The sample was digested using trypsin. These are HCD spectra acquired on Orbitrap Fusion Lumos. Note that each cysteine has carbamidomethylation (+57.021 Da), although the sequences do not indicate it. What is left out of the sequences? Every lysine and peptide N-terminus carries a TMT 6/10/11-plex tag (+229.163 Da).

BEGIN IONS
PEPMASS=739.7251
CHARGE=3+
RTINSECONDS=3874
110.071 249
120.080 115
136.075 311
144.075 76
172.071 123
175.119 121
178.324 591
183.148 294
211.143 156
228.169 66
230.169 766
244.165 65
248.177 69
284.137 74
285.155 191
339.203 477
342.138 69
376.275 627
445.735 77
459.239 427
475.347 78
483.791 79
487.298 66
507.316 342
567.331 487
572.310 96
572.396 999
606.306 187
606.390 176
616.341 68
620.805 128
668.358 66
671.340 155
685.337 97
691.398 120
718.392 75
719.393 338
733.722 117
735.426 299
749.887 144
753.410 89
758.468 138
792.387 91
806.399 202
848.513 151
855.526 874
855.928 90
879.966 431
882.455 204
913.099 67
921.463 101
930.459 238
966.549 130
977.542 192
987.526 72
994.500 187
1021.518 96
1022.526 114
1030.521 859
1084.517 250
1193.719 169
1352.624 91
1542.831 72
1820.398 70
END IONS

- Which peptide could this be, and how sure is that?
  1. GGDFLYSDREIEVMK - 0.99

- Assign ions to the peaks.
  120.08 (imm F); 136.08 (imm Y); 230.17 (cleaved tag); 376.28 (y1); 459.24 (b3); 507.32 (y2); 567.33 (y7++); 606.31 (b4); 606.39 (y3); 616.34 (y8-NH3++); 620.81 (b9++); 668.36 (y9++); 685.34 (b10++); 691.40 (a5); 718.39 (y4-NH3); 719.39 (b5); 733.72 (parent-H2O+++); 735.43 (y4); 749.89 (y10++); 806.40 (b12++); 848.51 (y5); 855.93 (b13++); 879.97 (y12++); 882.46 (b6); 921.46 (b14++); 977.54 (y6); 1084.52 (b8); 1352.62 (b10-NH3)

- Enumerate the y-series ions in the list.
  y1, y2, y3, y4, y5, y6, y7, y9, y10 and y12.

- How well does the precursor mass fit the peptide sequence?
  The calculated m/z equals 739.7257; accordingly, the error equals -0.8 ppm.

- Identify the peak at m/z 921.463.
  The peak at m/z 921.463 comes from b14++, that is, the first 14 residues (GGDFLYSDREIEVM), charge 2+.